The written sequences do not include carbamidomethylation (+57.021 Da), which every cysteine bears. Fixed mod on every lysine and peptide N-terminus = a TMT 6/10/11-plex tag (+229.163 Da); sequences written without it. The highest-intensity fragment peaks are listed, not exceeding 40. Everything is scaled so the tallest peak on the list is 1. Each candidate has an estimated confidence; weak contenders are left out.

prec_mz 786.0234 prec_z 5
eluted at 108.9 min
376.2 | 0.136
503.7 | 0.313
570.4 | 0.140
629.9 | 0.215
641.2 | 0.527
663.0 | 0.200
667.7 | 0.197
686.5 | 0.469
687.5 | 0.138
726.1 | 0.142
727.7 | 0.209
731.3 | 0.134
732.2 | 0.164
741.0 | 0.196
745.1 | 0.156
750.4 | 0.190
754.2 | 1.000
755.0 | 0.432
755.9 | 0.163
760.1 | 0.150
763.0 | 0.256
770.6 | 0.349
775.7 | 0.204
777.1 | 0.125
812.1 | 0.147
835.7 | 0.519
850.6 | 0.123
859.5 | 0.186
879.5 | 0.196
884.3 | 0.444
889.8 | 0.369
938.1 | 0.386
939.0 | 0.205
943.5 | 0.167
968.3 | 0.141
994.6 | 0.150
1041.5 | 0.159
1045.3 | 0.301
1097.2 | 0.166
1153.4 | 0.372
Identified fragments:
376.2 y1
750.4 y5
879.5 y6
994.6 y13++
1045.3 y14++
1153.4 y16++
629.9 b9++
686.5 b10++
770.6 b18+++
889.8 b19+++
Best match: ERQEEQSAAIHISETLEQKPHFESSTVK
Conf.: very strong, 99%
Elemental formula: C162[13C]12H280N43[15N]3O56
Theoretical neutral mass: 3925.0790 Da
Precursor mass error: +0.4 ppm
Intensity explained: 27%
Bond coverage: 10 of 27
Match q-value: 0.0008
Measured neutral mass: 3925.081 Da
Stretches of unproven order: E1-A9, H11-I12, S13-E14, L16-Q18, P20-F22, S24-V27

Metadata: Taxonomy: Homo sapiens. The enzyme used for digestion was trypsin. The instrument was Orbitrap Fusion, and the fragmentation method was CID. Fragment masses are of low resolution, good to about 0.5 m/z.